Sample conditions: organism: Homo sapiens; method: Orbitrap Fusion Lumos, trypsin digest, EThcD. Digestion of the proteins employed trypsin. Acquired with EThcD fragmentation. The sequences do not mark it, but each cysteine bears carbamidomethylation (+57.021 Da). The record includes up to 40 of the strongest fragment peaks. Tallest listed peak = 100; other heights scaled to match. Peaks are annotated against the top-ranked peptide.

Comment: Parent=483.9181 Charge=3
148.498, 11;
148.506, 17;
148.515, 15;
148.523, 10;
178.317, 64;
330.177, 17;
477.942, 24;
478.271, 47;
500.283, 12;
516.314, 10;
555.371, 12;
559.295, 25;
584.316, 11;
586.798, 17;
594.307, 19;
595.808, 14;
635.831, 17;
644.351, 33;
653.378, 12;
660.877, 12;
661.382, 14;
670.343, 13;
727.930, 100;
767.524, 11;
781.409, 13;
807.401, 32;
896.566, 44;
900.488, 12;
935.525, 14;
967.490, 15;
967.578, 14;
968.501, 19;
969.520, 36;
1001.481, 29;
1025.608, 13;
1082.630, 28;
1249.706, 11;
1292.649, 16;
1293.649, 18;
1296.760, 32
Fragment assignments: 500.283 is y(4); 594.307 is y(10)++; 670.343 is z(5); 807.401 is z(6) +H; 1001.481 is z(8) +HG; 635.831 is z(11)++ +VAV; 644.351 is c(6); 781.409 is c(7) +H; 967.490 is c(8) +W; 1292.649 is c(11) +EPV; 1293.649 is c(11) isotope
Proposed peptide: YVAVHGHWEPVR [99%]
Modified residues: none
Chemical formula: C68H96N20O16
Calculated mass: 1448.7313 Da
Error: +0.8 ppm
Cleavages seen: 7 of 11
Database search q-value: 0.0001
Precursor neutral mass: 1448.732 Da
Order not shown by the fragments: A3-V4, H5-G6, E9-V11